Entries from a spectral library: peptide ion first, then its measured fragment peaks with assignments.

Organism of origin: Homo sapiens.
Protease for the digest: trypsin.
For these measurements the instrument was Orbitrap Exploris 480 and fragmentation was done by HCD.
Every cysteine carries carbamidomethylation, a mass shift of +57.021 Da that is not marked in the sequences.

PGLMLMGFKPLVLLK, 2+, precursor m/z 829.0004
mz: 120.0814; y: 43; ann: immonium F
mz: 127.0874; y: 42; ann: a(2)
mz: 129.1027; y: 302; ann: y(1)-H2O
mz: 130.0869; y: 126; ann: y(1)-NH3
mz: 147.1133; y: 286; ann: y(1)
mz: 155.0821; y: 552; ann: b(2)
mz: 169.1347; y: 24
mz: 172.1094; y: 49
mz: 173.1296; y: 27
mz: 183.1496; y: 63; ann: PL-CO internal
mz: 185.1658; y: 32; ann: LV-CO internal
mz: 199.1812; y: 45
mz: 211.1445; y: 140; ann: PL internal
mz: 213.1603; y: 37; ann: LV internal
mz: 217.1378; y: 82; ann: LM-CO internal
mz: 226.7026; y: 87
mz: 240.1712; y: 131; ann: a(3)
mz: 242.1866; y: 38; ann: y(2)-H2O
mz: 245.1329; y: 102; ann: LM internal
mz: 260.1978; y: 222; ann: y(2)
mz: 268.1666; y: 999; ann: b(3)
mz: 285.1960; y: 38
mz: 286.1227; y: 45
mz: 302.1544; y: 74; ann: GLM internal
mz: 310.2134; y: 179; ann: PLV internal
mz: 313.1939; y: 31
mz: 323.2089; y: 163
mz: 353.2573; y: 32
mz: 358.2180; y: 33; ann: LML internal
mz: 371.2130; y: 248; ann: a(4)
mz: 373.2827; y: 159; ann: y(3)
mz: 381.2506; y: 42
mz: 395.3059; y: 33
mz: 399.2077; y: 575; ann: b(4)
mz: 415.2387; y: 38; ann: GLML internal
mz: 421.2287; y: 35
mz: 423.2979; y: 158; ann: PLVL internal
mz: 436.2953; y: 60
mz: 437.2254; y: 24
mz: 438.3076; y: 84; ann: KPLV internal
mz: 452.3280; y: 31
mz: 467.2715; y: 30
mz: 472.3500; y: 69; ann: y(4)
mz: 484.2977; y: 293; ann: a(5)
mz: 512.2922; y: 412; ann: b(5)
mz: 530.2437; y: 56
mz: 536.3832; y: 111; ann: PLVLL internal
mz: 543.3362; y: 27
mz: 551.3973; y: 110
mz: 567.3363; y: 118
mz: 573.3604; y: 37; ann: y(10)²⁺
mz: 577.3228; y: 24
mz: 579.3358; y: 27
mz: 615.3364; y: 70; ann: a(6)
mz: 628.8745; y: 47
mz: 629.9023; y: 43; ann: y(11)²⁺
mz: 642.3979; y: 126
mz: 643.3253; y: 158; ann: b(6)
mz: 664.4781; y: 92
mz: 672.3608; y: 30; ann: a(7)
mz: 674.3724; y: 56
mz: 682.4880; y: 461; ann: y(6)
mz: 685.4172; y: 56
mz: 695.4296; y: 69; ann: y(12)²⁺
mz: 700.3578; y: 40; ann: b(7)
mz: 751.9728; y: 53; ann: y(13)²⁺
mz: 755.4839; y: 120
mz: 773.4424; y: 136
mz: 780.4779; y: 39; ann: y(14)²⁺
mz: 787.4518; y: 24
mz: 810.5806; y: 126; ann: y(7)
mz: 819.4295; y: 62; ann: a(8)
mz: 847.4218; y: 139; ann: b(8)
mz: 848.4373; y: 44
mz: 858.5267; y: 41
mz: 864.4526; y: 26
mz: 868.5665; y: 97
mz: 869.5571; y: 25
mz: 886.5261; y: 152
mz: 957.6547; y: 82; ann: y(8)
mz: 971.6178; y: 26
mz: 975.5239; y: 122; ann: b(9)
mz: 999.6130; y: 140
mz: 1014.6743; y: 486; ann: y(9)
mz: 1017.5836; y: 44
mz: 1088.6039; y: 57
mz: 1112.7001; y: 25
mz: 1130.6656; y: 43
mz: 1131.6515; y: 24
mz: 1145.7150; y: 470; ann: y(10)
mz: 1185.6543; y: 43; ann: b(11)
mz: 1187.6742; y: 32
mz: 1243.7449; y: 24
mz: 1258.7996; y: 282; ann: y(11)
mz: 1284.7292; y: 134; ann: b(12)
mz: 1389.8427; y: 125; ann: y(12)
mz: 1390.8154; y: 66
mz: 1397.8038; y: 84; ann: b(13)
mz: 1510.9033; y: 30; ann: b(14)
mz: 1559.9535; y: 24; ann: y(14)
Conf.: 99%

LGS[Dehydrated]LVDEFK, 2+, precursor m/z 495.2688
mz: 120.0814; y: 246; ann: immonium F
mz: 126.0919; y: 286
mz: 129.1027; y: 579; ann: y(1)-H2O
mz: 130.0866; y: 211; ann: y(1)-NH3
mz: 135.7739; y: 25
mz: 136.0764; y: 76
mz: 141.0679; y: 33
mz: 147.1134; y: 430; ann: y(1)
mz: 155.1185; y: 591; ann: S[Dehydrated]L-CO internal
mz: 157.0981; y: 32
mz: 166.9981; y: 28
mz: 171.1141; y: 52; ann: b(2)
mz: 173.1293; y: 37
mz: 183.1134; y: 115; ann: S[Dehydrated]L internal
mz: 212.1404; y: 416; ann: a(3)
mz: 215.1037; y: 80; ann: VD internal
mz: 226.7010; y: 106
mz: 240.1353; y: 320; ann: b(3)
mz: 245.0787; y: 158; ann: DE internal
mz: 247.0766; y: 36
mz: 254.1877; y: 82
mz: 276.1723; y: 88; ann: y(2)-H2O
mz: 282.1838; y: 82; ann: S[Dehydrated]LV internal
mz: 294.1824; y: 623; ann: y(2)
mz: 295.2751; y: 29
mz: 308.1998; y: 35
mz: 311.2104; y: 41
mz: 325.2259; y: 226; ann: a(4)
mz: 339.2047; y: 82; ann: GS[Dehydrated]LV internal
mz: 344.1469; y: 162; ann: VDE internal
mz: 353.2201; y: 48; ann: b(4)
mz: 392.1469; y: 61; ann: DEF internal
mz: 397.2116; y: 42; ann: S[Dehydrated]LVD internal
mz: 405.2160; y: 238; ann: y(3)-H2O
mz: 410.1408; y: 57
mz: 410.2174; y: 48; ann: y(7)²⁺
mz: 423.2252; y: 162; ann: y(3)
mz: 438.7285; y: 354; ann: y(8)²⁺
mz: 452.2849; y: 31; ann: b(5)
mz: 454.2299; y: 73
mz: 520.2502; y: 37
mz: 538.2529; y: 591; ann: y(4)
mz: 555.2784; y: 58
mz: 556.2726; y: 31
mz: 567.3170; y: 75; ann: b(6)
mz: 583.2737; y: 161
mz: 637.3210; y: 999; ann: y(5)
mz: 696.3552; y: 61; ann: b(7)
mz: 701.3552; y: 36
mz: 702.3528; y: 72
mz: 730.3445; y: 83
mz: 750.4059; y: 115; ann: y(6)
mz: 760.3901; y: 51
mz: 819.4252; y: 53; ann: y(7)
mz: 824.7007; y: 45
mz: 832.4081; y: 62
mz: 858.4443; y: 44; ann: y(8)-H2O
mz: 876.4487; y: 729; ann: y(8)
Conf.: 90%

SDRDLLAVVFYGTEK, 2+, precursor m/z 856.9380
mz: 120.0808; y: 458; ann: immonium F
mz: 122.5982; y: 83
mz: 129.1024; y: 438; ann: y(1)-H2O
mz: 130.0863; y: 291; ann: y(1)-NH3
mz: 133.6579; y: 88
mz: 136.0760; y: 375; ann: immonium Y
mz: 144.8094; y: 81
mz: 147.1132; y: 362; ann: y(1)
mz: 167.8665; y: 88
mz: 199.1812; y: 202
mz: 226.6864; y: 435
mz: 226.7168; y: 160
mz: 240.1356; y: 159
mz: 258.1451; y: 327; ann: y(2)-H2O
mz: 276.1554; y: 370; ann: y(2)
mz: 276.2865; y: 85
mz: 283.1458; y: 103
mz: 377.2025; y: 255; ann: y(3)
mz: 390.3633; y: 83
mz: 416.2155; y: 336; ann: y(4)-H2O
mz: 434.2267; y: 541; ann: y(4)
mz: 435.7361; y: 163; ann: b(8)²⁺
mz: 451.1945; y: 97
mz: 474.1949; y: 209; ann: b(4)
mz: 485.2761; y: 237; ann: b(9)²⁺
mz: 538.3053; y: 110
mz: 570.2509; y: 104; ann: b(5)-NH3
mz: 579.2790; y: 116; ann: y(5)-H2O
mz: 587.2833; y: 99; ann: b(5)
mz: 597.2897; y: 619; ann: y(5)
mz: 625.7535; y: 111
mz: 661.2687; y: 112
mz: 665.3207; y: 121
mz: 672.3636; y: 151
mz: 700.3673; y: 189; ann: b(6)
mz: 726.3503; y: 134; ann: y(6)-H2O
mz: 744.3554; y: 545; ann: y(6)
mz: 755.9155; y: 273; ann: y(13)²⁺
mz: 756.4144; y: 293; ann: y(13)²⁺ iso1
mz: 771.4003; y: 496; ann: b(7)
mz: 830.4476; y: 130
mz: 842.4712; y: 186; ann: a(8)
mz: 843.4302; y: 325; ann: y(7)
mz: 847.9371; y: 476; ann: p-H2O²⁺
mz: 848.4515; y: 206
mz: 870.4737; y: 811; ann: b(8)
mz: 941.5439; y: 345; ann: a(9)
mz: 942.5006; y: 127; ann: y(8)
mz: 969.5334; y: 999; ann: b(9)
mz: 1013.5411; y: 121; ann: y(9)
mz: 1033.1990; y: 120
mz: 1088.6161; y: 280; ann: a(10)
mz: 1089.5946; y: 121
mz: 1116.6046; y: 687; ann: b(10)
mz: 1117.6246; y: 415
mz: 1117.9453; y: 96
mz: 1251.6707; y: 329; ann: a(11)
mz: 1279.6713; y: 332; ann: b(11)
mz: 1336.7010; y: 274; ann: b(12)
mz: 1363.2523; y: 161
mz: 1409.7166; y: 145
mz: 1538.7782; y: 164
mz: 1566.7876; y: 253; ann: b(14)
Conf.: 90%